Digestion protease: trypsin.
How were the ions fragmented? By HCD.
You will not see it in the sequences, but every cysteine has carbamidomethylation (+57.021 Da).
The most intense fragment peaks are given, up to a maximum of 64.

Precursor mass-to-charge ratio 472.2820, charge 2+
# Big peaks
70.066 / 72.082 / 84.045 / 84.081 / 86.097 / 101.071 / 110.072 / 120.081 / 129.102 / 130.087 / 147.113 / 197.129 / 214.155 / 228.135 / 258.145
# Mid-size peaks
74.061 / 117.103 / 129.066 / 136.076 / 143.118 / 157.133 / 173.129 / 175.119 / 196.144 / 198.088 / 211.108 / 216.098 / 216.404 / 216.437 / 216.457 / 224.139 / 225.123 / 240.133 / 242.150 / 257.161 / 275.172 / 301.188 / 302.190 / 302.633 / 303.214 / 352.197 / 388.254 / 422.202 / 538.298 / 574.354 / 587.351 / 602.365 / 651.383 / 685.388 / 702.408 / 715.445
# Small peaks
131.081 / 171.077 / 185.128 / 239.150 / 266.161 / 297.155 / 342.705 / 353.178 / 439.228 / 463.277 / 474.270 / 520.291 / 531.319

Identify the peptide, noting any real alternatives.
QIQSVIQK, confident, 99%

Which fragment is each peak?
72.082: immonium V | 86.097: immonium L/I | 129.102: y1-18 | 101.071: a1 | 147.113: y1 | 214.155: a2 | 84.045: immonium Q-17 | 84.081: immonium K-17 | 258.145: y2-17 | 130.087: y1-17 | 242.150: b2 | 388.254: y3 | 275.172: y2 | 538.298: b5-18 | 257.161: y2-18 | 574.354: y5 | 216.098: internal-QS | 225.123: b2-17 | 224.139: b2-18 | 685.388: y6-17 | 702.408: y6 | 352.197: b3-18 | 651.383: b6-18 | 198.088: internal-QS-18 | 463.277: p-18^2+ | 342.705: y6-18^2+ | 439.228: b4-18 | 353.178: b3-17

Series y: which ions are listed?
y1, y2, y3, y5 and y6.

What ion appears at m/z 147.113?
m/z 147.113 represents y1, namely the last residue (K), charge 1+.

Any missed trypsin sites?
The peptide contains none.

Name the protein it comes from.
RNA helicase (EmuJ_000150000, A0A087VZF6), residues 117 to 124.